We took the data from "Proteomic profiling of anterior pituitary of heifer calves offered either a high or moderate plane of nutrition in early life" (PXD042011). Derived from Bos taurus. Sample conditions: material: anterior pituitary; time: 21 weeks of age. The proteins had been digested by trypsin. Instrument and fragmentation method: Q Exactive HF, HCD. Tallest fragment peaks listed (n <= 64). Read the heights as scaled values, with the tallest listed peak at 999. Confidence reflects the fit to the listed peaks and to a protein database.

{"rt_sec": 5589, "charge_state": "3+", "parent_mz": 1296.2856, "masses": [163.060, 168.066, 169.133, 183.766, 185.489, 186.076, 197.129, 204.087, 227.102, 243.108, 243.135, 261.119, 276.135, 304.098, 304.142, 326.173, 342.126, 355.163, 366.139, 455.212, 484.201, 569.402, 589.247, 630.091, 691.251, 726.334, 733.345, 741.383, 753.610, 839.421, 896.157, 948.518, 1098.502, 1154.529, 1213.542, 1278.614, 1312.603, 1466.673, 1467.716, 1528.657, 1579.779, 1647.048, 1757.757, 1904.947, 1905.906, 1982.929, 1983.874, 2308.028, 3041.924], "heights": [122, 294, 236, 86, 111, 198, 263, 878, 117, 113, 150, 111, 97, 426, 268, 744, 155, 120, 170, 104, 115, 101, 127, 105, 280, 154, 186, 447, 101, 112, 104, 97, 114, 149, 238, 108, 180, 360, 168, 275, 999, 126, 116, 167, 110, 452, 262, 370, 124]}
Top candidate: TGEKPVEPEQELEIPVEPEDISEVDLDHPDLFQN
Confidence in the match: probable, 90%
Calculated monoisotopic mass: 3885.8320 Da; Precursor error: +0.8 ppm; Explained intensity: 39%; Bonds covered: 9 of 33; Source protein: Secretogranin-2 (SCG2, P20616); Precursor neutral mass: 3885.835 Da; Specificity: one end was not made by the enzyme; Order taken from the database: T1-E7, P8-E13, P15-E17, P18-E23, L26-H28, P29-F32, Q33-N34
What each peak is: b(14) = 1579.78, y(17) = 1982.93, b(7) = 741.38, y(20) = 2308.03, b(13) = 1466.67, y(10) = 1213.54, y(6) = 733.35, y(11) = 1312.60, b(17) = 1904.95, int PED = 342.13, y(20)++ = 1154.53, int EPEQ = 484.20, y(9) = 1098.50, y(2)-H2O = 243.11, y(2) = 261.12, int VEPE = 455.21